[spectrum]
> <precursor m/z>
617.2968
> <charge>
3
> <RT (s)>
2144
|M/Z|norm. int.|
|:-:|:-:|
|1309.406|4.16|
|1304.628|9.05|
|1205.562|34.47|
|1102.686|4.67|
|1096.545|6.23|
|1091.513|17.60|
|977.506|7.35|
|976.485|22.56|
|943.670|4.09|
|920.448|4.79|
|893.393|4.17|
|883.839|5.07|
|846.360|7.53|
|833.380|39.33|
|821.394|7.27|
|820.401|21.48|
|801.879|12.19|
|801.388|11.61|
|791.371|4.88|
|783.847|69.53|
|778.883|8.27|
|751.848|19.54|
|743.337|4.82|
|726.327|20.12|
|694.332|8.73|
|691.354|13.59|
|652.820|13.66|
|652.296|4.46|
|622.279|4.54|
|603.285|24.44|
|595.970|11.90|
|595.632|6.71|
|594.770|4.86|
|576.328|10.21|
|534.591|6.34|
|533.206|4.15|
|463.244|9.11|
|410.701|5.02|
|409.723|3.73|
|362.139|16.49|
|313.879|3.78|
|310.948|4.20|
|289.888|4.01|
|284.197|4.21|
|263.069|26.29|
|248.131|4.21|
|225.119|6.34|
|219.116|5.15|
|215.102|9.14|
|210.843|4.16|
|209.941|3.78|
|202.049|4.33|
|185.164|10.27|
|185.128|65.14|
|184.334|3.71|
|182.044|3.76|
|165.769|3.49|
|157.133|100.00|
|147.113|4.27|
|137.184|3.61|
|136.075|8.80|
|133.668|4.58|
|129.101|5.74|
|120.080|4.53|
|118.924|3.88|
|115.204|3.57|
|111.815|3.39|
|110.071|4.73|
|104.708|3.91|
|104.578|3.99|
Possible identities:
  ALVDM(+15.99)VNDGVEDLRC(+57.02)K: confident
Modifications: oxidation on M5 and carbamidomethylation on C15
Mass error: -1.3 ppm
Bonds covered: 12 of 15
Taxon: Homo sapiens
Observed mass: 1848.869 Da
Stretches of unproven order: A1-L2, G9-V10, R14-C15
Peak labels:
129.101,y_1-H2O+
147.113,y_1+
157.133,a_2+
185.128,b_2+
215.102,VD internal
263.069,DM(+15.99) internal
284.197,b_3+
362.139,VDM(+15.99) internal
410.701,y_6++
463.244,y_3+
576.328,y_4+
594.770,y_10-NH3++
603.285,y_10++
652.820,y_11++
691.354,y_5+
694.332,y_12-CH4SO++
726.327,y_12++
751.848,y_13-CH4SO++
783.847,y_13++
820.401,y_6+
833.380,y_14++
976.485,y_8+
1091.513,y_9+
1205.562,y_10+
1304.628,y_11+

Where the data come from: The sample was obtained from Homo sapiens. The fragmentation method was HCD.